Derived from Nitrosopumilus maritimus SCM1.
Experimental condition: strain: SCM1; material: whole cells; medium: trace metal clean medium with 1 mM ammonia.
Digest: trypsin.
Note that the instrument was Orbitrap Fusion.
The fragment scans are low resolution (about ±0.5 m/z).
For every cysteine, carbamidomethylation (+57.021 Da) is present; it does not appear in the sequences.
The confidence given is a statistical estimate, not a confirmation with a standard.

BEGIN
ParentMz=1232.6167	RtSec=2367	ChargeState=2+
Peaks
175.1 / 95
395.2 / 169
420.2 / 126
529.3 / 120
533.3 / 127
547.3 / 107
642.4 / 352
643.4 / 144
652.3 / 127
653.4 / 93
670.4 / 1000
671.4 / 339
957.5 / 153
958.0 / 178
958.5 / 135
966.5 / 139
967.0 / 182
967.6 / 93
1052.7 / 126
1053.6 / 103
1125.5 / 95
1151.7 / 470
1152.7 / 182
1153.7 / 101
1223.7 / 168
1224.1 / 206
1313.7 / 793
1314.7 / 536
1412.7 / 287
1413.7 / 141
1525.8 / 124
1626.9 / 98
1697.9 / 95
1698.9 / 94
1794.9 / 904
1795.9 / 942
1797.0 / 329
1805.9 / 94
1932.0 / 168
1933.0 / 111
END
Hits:
1. SQGFIHPATLVPSELEYAEGYR: 99%
Elemental formula: C112H166N28O35
Calculated mass: 2463.2070 Da
Mass error: +4.8 ppm
Cleavages seen: 11 of 21
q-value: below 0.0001
Source protein: Fructose-1,6-bisphosphate aldolase/phosphatase (fbp, A9A3J9)
Protein positions: 330-351
Precursor neutral mass: 2463.219 Da
Stretches of unproven order: S1-Q2, G3-F4, P12-E19, G20-Y21
Fragment annotation:
m/z 175.1: y1
m/z 395.2: y3
m/z 420.2: b4
m/z 533.3: b5
m/z 642.4: a6
m/z 652.3: b6-18
m/z 670.4: b6
m/z 671.4: b6 M+1
m/z 957.5: y17-18(2+)
m/z 966.5: y17(2+)
m/z 1052.7: b10
m/z 1053.6: b10 M+1
m/z 1125.5: y20(2+)
m/z 1151.7: b11
m/z 1152.7: b11 M+1
m/z 1223.7: parent-18(2+)
m/z 1313.7: y11
m/z 1314.7: y11 M+1
m/z 1412.7: y12
m/z 1413.7: y12 M+1
m/z 1525.8: y13
m/z 1626.9: y14
m/z 1697.9: y15
m/z 1698.9: y15 M+1
m/z 1794.9: y16
m/z 1795.9: y16 M+1
m/z 1932.0: y17
m/z 1933.0: y17 M+1